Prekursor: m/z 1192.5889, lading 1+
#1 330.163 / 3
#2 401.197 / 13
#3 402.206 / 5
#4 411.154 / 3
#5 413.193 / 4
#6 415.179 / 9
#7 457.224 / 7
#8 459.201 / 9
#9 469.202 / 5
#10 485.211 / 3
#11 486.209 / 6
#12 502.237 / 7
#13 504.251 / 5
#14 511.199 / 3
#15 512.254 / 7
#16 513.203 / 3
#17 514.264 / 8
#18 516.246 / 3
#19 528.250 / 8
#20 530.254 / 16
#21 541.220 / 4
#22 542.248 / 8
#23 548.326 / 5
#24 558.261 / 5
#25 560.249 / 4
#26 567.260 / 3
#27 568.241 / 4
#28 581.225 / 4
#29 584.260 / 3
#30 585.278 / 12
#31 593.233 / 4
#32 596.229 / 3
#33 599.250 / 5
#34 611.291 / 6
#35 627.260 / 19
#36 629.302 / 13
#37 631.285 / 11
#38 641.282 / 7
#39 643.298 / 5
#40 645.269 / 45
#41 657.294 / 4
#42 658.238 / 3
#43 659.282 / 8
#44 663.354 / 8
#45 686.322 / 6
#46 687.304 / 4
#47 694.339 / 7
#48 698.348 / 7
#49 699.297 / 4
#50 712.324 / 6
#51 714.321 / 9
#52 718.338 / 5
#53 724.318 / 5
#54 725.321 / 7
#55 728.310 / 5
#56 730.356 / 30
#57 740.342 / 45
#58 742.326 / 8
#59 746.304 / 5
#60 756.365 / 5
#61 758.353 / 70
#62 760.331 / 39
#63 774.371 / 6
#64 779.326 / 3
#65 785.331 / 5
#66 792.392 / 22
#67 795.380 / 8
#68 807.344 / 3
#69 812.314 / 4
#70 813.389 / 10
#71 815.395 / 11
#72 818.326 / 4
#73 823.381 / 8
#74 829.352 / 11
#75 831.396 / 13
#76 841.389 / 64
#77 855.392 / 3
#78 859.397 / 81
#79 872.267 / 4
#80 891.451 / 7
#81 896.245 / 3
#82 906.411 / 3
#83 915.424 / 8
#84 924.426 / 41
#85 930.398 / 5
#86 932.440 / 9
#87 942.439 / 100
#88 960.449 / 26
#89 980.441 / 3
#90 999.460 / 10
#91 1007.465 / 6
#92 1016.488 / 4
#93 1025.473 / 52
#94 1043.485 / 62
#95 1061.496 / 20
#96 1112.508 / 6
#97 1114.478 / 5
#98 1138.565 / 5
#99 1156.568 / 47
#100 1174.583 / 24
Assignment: TEAVEDLTTTL (0.99)
Mods: none | Elemental formula: C50H85N11O22 | Mass error: -4.6 ppm | Explained intensity: 54% | Bonds covered: 8 of 10 | Protein: Talin-1 (TLN1, Q9Y490) | Location: 1804-1814 | Organism: Homo sapiens | Residues whose order the peaks leave open: T1-A3
Identified fragments: 330.16 DLT internal, 401.20 b4, 402.21 b4+i, 415.18 AVED internal, 457.22 VEDL internal, 459.20 EDLT internal, 548.33 y5, 627.26 b6-H2O, 645.27 b6, 663.35 y6, 730.36 a7, 740.34 b7-H2O, 758.35 b7, 774.37 y7-H2O, 792.39 y7, 831.40 a8, 841.39 b8-H2O, 859.40 b8, 891.45 y8, 932.44 a9, 942.44 b9-H2O, 960.45 b9, 1043.49 b10-H2O, 1061.50 b10, 1174.58 parent-H2O

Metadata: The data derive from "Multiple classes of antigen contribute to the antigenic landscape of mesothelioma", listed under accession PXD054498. The sample analysed here came from Homo sapiens. Sample details: material: pleural effusion cells; clinical group: epithelioid malignant pleural mesothelioma; extract: HLA class I peptides (W6/32 immunoprecipitation). The spectra come from peptides that were not subjected to protease digestion. Analysis was carried out on Bruker Daltonics timsTOF series.